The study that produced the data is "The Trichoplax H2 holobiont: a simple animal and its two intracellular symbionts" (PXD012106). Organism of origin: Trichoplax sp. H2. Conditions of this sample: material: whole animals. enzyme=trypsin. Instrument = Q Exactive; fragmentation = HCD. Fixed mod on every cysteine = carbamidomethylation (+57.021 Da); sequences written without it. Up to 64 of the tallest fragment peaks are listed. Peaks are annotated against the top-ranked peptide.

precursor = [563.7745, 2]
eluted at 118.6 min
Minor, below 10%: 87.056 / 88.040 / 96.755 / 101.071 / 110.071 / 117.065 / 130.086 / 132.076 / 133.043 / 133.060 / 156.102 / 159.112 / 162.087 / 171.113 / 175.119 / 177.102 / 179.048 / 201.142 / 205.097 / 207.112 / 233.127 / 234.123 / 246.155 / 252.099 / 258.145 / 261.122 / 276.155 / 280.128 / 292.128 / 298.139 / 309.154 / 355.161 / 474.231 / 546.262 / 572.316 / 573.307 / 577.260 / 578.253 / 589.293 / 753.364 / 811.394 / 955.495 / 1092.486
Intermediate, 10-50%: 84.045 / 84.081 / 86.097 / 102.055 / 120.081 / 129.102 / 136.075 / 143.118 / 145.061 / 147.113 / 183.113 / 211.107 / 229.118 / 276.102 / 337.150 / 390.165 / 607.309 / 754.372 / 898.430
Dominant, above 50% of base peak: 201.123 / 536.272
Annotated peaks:
147.113	y1 +K
276.155	y2 +E
536.272	y4 +PY
607.309	y5 +A
754.372	y6 +F
811.394	y7 +G
898.430	y8 +S
229.118	b2 +EV
129.102	y1-H2O
130.086	y1-NH3
258.145	y2-H2O
589.293	y5-H2O
211.107	b2-H2O
298.139	b3-H2O
355.161	b4-H2O
102.055	a1
201.123	a2
117.065	int SG-CO
145.061	int SG
177.102	int GF-CO
205.097	int GF
233.127	int PY-CO
261.122	int PY
292.128	int SGF
390.165	int PYE
84.045	E-H2O immonium
84.081	K-NH3 immonium
120.081	F immonium
136.075	Y immonium
Best hit: EVSGFAPYEK - very strong
Monoisotopic mass: 1125.5342 Da
Precursor mass error: +0.2 ppm
Share of listed intensity explained: 68%
Backbone bonds with an ion: 7 of 9
Measured neutral mass: 1125.534 Da